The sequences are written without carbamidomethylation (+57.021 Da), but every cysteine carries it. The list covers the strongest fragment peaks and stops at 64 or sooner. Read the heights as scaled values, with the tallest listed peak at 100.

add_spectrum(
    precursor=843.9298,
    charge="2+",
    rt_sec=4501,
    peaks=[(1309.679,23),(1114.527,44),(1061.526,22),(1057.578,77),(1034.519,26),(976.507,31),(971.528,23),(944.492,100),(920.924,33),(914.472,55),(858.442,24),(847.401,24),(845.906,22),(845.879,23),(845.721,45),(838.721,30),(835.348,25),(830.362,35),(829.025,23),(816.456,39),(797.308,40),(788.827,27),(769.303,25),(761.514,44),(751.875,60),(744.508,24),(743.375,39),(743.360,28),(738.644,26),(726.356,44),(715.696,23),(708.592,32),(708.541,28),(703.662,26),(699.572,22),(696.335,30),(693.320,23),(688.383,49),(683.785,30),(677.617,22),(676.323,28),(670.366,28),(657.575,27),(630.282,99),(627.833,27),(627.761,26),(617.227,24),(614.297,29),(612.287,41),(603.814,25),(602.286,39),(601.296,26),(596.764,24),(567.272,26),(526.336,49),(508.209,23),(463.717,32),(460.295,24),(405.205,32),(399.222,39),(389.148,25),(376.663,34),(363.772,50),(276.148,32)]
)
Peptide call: ALCDGLIEELNQALK (50%)
Marked peaks: 944.492: y8 | 1057.578: y9 +I | 751.875: y13++ | 630.282: b6 | 743.375: b7 +I | 1114.527: b10 +EEL | 399.222: y7-H2O++ | 743.360: y13-NH3++ | 612.287: b6-H2O | 602.286: a6

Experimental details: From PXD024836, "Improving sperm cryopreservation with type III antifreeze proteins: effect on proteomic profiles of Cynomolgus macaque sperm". The sample: organism: Macaca fascicularis; material: sperm. Proteolytic enzyme: trypsin. MS instrument: timsTOF Pro.